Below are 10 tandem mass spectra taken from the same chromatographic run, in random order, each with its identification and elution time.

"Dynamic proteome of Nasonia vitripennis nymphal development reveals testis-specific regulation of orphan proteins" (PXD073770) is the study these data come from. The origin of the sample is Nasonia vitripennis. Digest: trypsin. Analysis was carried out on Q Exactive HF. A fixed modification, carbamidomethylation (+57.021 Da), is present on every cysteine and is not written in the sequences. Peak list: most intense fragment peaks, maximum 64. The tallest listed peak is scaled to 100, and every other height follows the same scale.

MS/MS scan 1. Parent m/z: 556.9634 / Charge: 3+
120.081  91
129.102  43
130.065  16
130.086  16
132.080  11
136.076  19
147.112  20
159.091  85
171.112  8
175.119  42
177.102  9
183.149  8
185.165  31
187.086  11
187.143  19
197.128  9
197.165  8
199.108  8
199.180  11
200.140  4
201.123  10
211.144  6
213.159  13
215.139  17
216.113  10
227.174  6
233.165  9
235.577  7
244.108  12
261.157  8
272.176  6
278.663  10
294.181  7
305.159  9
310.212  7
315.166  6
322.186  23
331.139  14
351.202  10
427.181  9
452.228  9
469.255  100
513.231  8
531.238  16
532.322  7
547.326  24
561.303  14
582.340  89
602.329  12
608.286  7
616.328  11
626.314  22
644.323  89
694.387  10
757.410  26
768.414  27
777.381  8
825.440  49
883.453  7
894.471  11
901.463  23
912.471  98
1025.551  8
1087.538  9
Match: KADESLISGWLFFR (confidence 99%)
Ion assignments: y1 +R (175.119), y2 +F (322.186), y3 +F (469.255), y4 +L (582.340), y5 +W (768.414), y6 +G (825.440), y7 +S (912.471), y8 +I (1025.551), b2 +KA (200.140), b3 +D (315.166), b5 +ES (531.238), b6 +L (644.323), b7 +I (757.410), b9 +SG (901.463), b10 +W (1087.538), y2-NH3 (305.159), y3-NH3 (452.228), y7-H2O (894.471), y9-NH3++ (561.303), b4-NH3 (427.181), b5-H2O (513.231), b6-H2O (626.314), b9-H2O (883.453), a6 (616.328), int(LI-CO) (199.180), int(SL) (201.123), int(GW-CO) (216.113), int(LI) (227.174), int(LF-CO) (233.165), int(GW) (244.108), int(LF) (261.157), int(SGW) (331.139), imm(F) (120.081), imm(W) (159.091)
Recorded at 84.4 min

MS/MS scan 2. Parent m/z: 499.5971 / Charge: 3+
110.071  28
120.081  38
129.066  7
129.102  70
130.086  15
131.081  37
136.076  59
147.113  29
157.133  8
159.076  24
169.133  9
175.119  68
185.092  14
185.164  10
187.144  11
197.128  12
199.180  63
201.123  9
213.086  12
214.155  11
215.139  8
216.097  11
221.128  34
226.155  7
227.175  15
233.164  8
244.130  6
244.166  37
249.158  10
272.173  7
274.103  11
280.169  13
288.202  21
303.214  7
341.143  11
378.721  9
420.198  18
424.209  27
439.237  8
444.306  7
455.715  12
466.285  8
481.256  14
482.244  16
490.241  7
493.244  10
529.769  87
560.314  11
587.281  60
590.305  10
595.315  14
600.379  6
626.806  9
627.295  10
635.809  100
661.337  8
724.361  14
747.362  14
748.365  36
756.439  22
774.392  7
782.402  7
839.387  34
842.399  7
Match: IIPDGAAANDDRLR (confidence 99%)
Ion assignments: y1 +R (175.119), y2 +L (288.202), y3 +R (444.306), y4++ +D (280.169), y10++ (529.769), y11++ +D (587.281), y12++ +P (635.809), y12+++ (424.209), b2 +II (227.175), y12-H2O++ (626.806), y12-NH3++ (627.295), a2 (199.180), int(PDGA) (341.143)
Recorded at 33.2 min

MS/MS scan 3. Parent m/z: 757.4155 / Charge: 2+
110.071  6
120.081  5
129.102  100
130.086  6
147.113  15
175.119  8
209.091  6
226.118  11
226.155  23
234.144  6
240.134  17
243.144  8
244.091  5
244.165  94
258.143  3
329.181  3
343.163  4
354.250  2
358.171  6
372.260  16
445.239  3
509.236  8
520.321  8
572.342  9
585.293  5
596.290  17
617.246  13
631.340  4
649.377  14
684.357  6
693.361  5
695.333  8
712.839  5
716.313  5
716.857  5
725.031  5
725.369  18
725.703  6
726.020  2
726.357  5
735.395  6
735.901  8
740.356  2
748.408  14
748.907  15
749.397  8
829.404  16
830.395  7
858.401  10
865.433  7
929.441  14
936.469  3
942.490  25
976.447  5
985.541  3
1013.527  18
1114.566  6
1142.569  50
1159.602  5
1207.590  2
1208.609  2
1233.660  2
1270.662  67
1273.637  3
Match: TDREDVIIAEKPK (confidence 99%)
Ion assignments: y1 +K (147.113), y2 +P (244.165), y3 +K (372.260), y5 +AE (572.342), y11++ (649.377), b5 (617.246), b6 +V (716.313), b7 +I (829.404), b8 +I (942.490), b9 +A (1013.527), b10 +E (1142.569), b11 +K (1270.662), b12++ +P (684.357), y1-H2O (129.102), y1-NH3 (130.086), y2-H2O (226.155), y3-H2O (354.250), a10 (1114.566), precursor-H2O++ (748.408), precursor-NH3++ (748.907), int(EK-H2O) (240.134), int(EK) (258.143), int(AEK) (329.181)
Recorded at 24.6 min

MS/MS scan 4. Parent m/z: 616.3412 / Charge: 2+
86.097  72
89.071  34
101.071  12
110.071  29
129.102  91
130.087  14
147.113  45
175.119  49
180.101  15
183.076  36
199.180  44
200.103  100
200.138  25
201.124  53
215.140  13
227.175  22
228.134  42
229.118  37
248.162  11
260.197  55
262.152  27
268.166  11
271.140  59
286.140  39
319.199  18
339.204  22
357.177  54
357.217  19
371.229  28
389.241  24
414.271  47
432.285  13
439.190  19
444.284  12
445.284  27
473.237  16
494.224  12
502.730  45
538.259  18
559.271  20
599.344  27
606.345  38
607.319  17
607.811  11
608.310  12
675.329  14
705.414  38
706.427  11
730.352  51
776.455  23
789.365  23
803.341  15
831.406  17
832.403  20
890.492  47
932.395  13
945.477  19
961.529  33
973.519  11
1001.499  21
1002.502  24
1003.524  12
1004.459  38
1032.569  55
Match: AQAANAVSTVATK (confidence 90%)
Ion assignments: y1 +K (147.113), y2 +T (248.162), y3 +A (319.199), y6 +STV (606.345), y7 +V (705.414), y8 +A (776.455), y9 +N (890.492), y10 +A (961.529), y11 +A (1032.569), b2 +AQ (200.103), b3 +A (271.140), y1-H2O (129.102), y1-NH3 (130.087), b2-NH3 (183.076), b5-NH3 (439.190), b7-H2O (608.310), imm(Q) (101.071)
Recorded at 23.5 min

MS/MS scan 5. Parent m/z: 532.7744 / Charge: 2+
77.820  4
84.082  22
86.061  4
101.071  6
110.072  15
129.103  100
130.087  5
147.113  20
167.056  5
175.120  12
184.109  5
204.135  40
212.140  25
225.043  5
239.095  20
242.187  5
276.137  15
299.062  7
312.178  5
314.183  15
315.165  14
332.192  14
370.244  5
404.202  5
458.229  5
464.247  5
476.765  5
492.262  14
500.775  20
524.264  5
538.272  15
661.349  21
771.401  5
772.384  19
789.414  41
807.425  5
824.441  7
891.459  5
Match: M[Oxidation]KQETVQGK (confidence 99%)
Ion assignments: y1 +K (147.113), y2 +G (204.135), y3 +Q (332.192), y6 +ETV (661.349), y7 +Q (789.414), b2 +M[Oxidation]K (276.137), b3 +Q (404.202), y1-H2O (129.103), y1-NH3 (130.087), y3-H2O (314.183), y3-NH3 (315.165), y7-H2O (771.401), y7-NH3 (772.384), b2-CH4SO (212.140), precursor-CH4SO++ (500.775), precursor-NH3++ (524.264), imm(K-NH3) (84.082), imm(Q) (101.071)
Recorded at 4.0 min

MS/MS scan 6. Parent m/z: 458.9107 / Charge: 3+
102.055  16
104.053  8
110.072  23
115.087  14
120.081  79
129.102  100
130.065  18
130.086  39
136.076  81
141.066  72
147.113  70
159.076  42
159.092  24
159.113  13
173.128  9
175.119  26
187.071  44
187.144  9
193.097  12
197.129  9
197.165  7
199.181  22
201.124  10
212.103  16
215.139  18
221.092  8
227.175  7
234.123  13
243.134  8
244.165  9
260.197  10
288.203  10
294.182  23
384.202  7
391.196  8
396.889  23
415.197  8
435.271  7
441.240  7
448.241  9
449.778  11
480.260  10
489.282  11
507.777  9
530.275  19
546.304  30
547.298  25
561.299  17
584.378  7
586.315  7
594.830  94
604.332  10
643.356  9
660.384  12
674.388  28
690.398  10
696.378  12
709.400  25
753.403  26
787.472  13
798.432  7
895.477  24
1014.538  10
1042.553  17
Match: ADPNLRVEWFK (confidence 99%)
Ion assignments: y1 +K (147.113), y2 +F (294.182), y3 +W (480.260), y7++ (489.282), y8++ +N (546.304), y9++ +P (594.830), y9+++ (396.889), b2 +AD (187.071), y1-H2O (129.102), y1-NH3 (130.086), y9-NH3++ (586.315), a2 (159.076), int(VEW) (415.197), int(PNLRVE) (709.400), imm(E) (102.055), imm(F) (120.081), imm(W) (159.092)
Recorded at 59.5 min

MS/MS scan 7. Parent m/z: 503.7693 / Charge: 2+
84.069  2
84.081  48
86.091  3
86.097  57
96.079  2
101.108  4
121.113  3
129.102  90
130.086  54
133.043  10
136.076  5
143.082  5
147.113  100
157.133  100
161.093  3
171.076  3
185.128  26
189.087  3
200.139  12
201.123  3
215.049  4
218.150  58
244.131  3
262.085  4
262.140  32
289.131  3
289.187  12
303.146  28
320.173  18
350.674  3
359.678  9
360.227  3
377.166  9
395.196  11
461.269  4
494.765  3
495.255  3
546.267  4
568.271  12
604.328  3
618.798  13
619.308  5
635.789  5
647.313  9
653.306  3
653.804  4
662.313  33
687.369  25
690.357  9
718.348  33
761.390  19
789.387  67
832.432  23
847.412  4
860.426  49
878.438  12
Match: YRPETAAAK (confidence 99%)
Ion assignments: y1 +K (147.113), y2 +A (218.150), y3 +A (289.187), y4 +A (360.227), y5 +T (461.269), y7 +PE (687.369), b2 +YR (320.173), b4 +PE (546.267), b5 +T (647.313), b6 +A (718.348), b6++ (359.678), b7 +A (789.387), b7++ (395.196), b8 +A (860.426), y1-H2O (129.102), y1-NH3 (130.086), y2-H2O (200.139), y2-NH3 (201.123), b2-NH3 (303.146), b6-H2O++ (350.674), a6 (690.357), a7 (761.390), a8 (832.432), precursor-H2O++ (494.765), precursor-NH3++ (495.255), int(AA) (143.082), int(TAA) (244.131), imm(K-NH3) (84.081), imm(K) (101.108), imm(Y) (136.076)
Recorded at 10.2 min

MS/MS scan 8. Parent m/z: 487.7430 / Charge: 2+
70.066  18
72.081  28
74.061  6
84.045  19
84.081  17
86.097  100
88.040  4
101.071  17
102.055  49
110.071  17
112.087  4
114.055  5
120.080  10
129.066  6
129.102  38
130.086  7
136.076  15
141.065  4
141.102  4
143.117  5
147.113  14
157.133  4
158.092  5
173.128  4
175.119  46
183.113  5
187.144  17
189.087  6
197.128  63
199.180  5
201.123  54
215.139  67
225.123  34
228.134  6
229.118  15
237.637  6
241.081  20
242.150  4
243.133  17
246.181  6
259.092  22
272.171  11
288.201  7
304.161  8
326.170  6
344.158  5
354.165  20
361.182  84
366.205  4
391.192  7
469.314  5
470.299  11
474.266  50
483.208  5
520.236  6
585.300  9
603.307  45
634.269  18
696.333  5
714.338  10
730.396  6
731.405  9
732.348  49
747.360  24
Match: ELEELGER (confidence 99%)
Ion assignments: y1 +R (175.119), y2 +E (304.161), y3 +G (361.182), y4 +L (474.266), y4++ (237.637), y5 +E (603.307), y6 +E (732.348), b2 +EL (243.133), y1-NH3 (158.092), y3-NH3 (344.158), y5-H2O (585.300), y6-H2O (714.338), b2-H2O (225.123), b3-H2O (354.165), b4-H2O (483.208), a1 (102.055), a2 (215.139), int(EE-H2O) (241.081), int(EE) (259.092), imm(E-H2O) (84.045), imm(L/I) (86.097), imm(R-NH3) (112.087)
Recorded at 34.0 min

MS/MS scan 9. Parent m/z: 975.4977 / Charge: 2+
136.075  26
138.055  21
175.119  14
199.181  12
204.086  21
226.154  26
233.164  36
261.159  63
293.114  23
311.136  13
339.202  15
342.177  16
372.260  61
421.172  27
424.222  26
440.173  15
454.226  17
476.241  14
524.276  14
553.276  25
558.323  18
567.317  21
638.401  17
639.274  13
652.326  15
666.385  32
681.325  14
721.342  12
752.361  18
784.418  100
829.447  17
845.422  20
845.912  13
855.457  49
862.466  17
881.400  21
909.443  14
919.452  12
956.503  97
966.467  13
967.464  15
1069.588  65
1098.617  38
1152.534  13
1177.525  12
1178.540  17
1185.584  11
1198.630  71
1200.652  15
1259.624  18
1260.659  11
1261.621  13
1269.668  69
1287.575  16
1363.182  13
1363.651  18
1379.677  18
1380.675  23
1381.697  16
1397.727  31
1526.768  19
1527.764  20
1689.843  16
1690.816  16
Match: IFYEQAEITAPEGEPKK (confidence 99%)
Ion assignments: y3 +PKK (372.260), y5 +GE (558.323), y7 +PE (784.418), y8 +A (855.457), y9 +T (956.503), y10 +I (1069.588), y11 +E (1198.630), y12 +A (1269.668), y13 +Q (1397.727), y14 +E (1526.768), y15 +Y (1689.843), y15++ (845.422), b2 +IF (261.159), b3 +Y (424.222), b5 +EQ (681.325), b6 +A (752.361), b7 +E (881.400), a2 (233.164), int(PK) (226.154), int(YE) (293.114), int(YEQ) (421.172), imm(Y) (136.075), y14 isotope (1527.764)
Recorded at 48.2 min

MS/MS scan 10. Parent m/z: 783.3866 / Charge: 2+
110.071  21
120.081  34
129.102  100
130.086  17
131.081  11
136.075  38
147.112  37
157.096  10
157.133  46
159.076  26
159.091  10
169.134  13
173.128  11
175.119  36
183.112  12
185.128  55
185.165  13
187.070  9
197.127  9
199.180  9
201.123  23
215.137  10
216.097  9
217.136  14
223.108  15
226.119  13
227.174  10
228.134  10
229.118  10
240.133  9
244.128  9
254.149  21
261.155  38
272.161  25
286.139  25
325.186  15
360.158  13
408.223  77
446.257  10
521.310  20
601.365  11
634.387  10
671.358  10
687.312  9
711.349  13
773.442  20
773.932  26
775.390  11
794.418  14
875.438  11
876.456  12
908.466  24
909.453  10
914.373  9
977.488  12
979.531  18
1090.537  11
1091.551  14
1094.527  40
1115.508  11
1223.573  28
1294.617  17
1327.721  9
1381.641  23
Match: LASAEDANCLIFNK (confidence 99%)
Ion assignments: y1 +K (147.112), y2 +N (261.155), y3 +F (408.223), y4 +I (521.310), y5 +L (634.387), y6 +C (794.418), y7 +N (908.466), y9 +DA (1094.527), y10 +E (1223.573), y11 +A (1294.617), y12 +S (1381.641), b2 +LA (185.128), b3 +S (272.161), y1-H2O (129.102), y1-NH3 (130.086), y2-NH3 (244.128), b3-H2O (254.149), b4-H2O (325.186), b9-H2O (914.373), a2 (157.133), int(AS-CO) (131.081), int(AS) (159.076), int(DA) (187.070), int(LI-CO) (199.180), int(LI) (227.174), imm(F) (120.081)
Recorded at 60.2 min